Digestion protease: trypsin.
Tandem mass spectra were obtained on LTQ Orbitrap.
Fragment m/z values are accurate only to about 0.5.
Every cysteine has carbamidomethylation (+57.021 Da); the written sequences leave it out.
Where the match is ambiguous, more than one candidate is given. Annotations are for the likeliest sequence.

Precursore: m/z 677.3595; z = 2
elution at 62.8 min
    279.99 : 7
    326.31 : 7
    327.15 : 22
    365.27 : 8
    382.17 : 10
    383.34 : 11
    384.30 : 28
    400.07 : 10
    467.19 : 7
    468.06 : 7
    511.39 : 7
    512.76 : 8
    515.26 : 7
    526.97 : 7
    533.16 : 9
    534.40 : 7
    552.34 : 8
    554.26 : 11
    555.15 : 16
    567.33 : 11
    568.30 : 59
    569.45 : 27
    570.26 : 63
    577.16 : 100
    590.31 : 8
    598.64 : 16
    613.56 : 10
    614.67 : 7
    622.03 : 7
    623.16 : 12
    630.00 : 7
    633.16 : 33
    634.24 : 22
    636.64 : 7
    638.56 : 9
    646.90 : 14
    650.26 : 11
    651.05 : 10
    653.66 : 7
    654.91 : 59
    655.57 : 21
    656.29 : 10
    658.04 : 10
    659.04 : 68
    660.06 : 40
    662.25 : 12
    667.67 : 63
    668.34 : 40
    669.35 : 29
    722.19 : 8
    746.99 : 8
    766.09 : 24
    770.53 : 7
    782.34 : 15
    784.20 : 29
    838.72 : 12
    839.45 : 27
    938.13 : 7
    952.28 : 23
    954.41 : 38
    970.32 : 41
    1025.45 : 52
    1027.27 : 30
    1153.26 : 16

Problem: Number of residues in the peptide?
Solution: The peptide has 13 residues.

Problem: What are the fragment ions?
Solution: 327.15 = y3+, 384.30 = y4+, 570.26 = y5+, 782.34 = y7+, 839.45 = y8+, 954.41 = y9+, 1025.45 = y10+, 577.16 = y11++, 400.07 = b4+, 515.26 = b5+, 784.20 = b8+, 970.32 = b9+, 1027.27 = b10+, 552.34 = y5-H2O+, 382.17 = b4-H2O+, 554.26 = b6-H2O+, 555.15 = b6-NH3+, 952.28 = b9-H2O+, 668.34 = precursor-H2O++

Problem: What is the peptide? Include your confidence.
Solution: SIQADGLVWGSSK[Label:13C(6)]
Reliability: 99%

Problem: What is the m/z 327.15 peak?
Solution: The peak at m/z 327.15 is y3+: the last 3 residues (SSK), charge 1+.

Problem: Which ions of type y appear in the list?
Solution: y3, y4, y5, y7, y8, y9, y10 and y11.